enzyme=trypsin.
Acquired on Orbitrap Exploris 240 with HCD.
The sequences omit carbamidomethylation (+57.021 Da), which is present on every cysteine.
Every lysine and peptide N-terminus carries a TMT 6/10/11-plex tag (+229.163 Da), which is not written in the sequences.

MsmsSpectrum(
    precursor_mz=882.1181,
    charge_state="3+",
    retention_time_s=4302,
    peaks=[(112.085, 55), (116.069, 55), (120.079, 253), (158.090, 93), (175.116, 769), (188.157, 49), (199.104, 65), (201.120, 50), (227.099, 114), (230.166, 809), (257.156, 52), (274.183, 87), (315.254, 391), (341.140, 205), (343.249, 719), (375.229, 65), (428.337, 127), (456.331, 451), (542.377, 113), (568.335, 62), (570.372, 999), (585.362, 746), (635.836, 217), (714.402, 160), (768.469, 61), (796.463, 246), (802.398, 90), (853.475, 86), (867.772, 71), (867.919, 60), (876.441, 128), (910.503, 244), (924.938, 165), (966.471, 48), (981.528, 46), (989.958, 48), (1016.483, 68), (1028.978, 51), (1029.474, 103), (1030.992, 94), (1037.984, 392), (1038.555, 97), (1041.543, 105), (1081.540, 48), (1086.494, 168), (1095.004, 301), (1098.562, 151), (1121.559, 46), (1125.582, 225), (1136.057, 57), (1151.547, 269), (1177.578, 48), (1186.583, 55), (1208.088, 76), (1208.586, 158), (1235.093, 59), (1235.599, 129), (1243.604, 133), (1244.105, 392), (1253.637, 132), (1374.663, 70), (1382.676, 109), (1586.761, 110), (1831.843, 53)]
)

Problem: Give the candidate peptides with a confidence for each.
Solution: LINPENMGFEQSGQREPLTVR (prob. 99%)

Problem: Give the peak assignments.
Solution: R-NH3 immonium (112.085) | F immonium (120.079) | y1-NH3 (158.090) | y1 (175.116) | int(PE-CO) (199.104) | int(TV) (201.120) | int(PE) (227.099) | tag ion (230.166) | y2-NH3 (257.156) | y2 (274.183) | a1 (315.254) | int(NPE) (341.140) | b1 (343.249) | y3 (375.229) | a2 (428.337) | b2 (456.331) | a3 (542.377) | y5-NH3 (568.335) | b3 (570.372) | y5 (585.362) | y11^2+ (635.836) | y6 (714.402) | a5 (768.469) | b5 (796.463) | y14^2+ (802.398) | y7-NH3 (853.475) | y15^2+ (867.919) | p-NH3^3+ (876.441) | b6 (910.503) | y16^2+ (924.938) | y8-NH3 (981.528) | y18-H2O^2+ (1028.978) | y18-NH3^2+ (1029.474) | y18^2+ (1037.984) | y9-NH3 (1038.555) | b7 (1041.543) | b8-NH3 (1081.540) | y19-NH3^2+ (1086.494) | y19^2+ (1095.004) | b8 (1098.562) | y10-NH3 (1125.582) | y20^2+ (1151.547) | y11-NH3 (1253.637) | b10 (1374.663) | y12-NH3 (1382.676) | y14-NH3 (1586.761) | y16-NH3 (1831.843)

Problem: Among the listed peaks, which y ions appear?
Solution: y1, y2, y3, y5, y6, y11, y14, y15, y16, y18, y19 and y20.

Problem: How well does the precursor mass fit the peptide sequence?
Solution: Against the calculated m/z of 882.1287, the error is -12.0 ppm.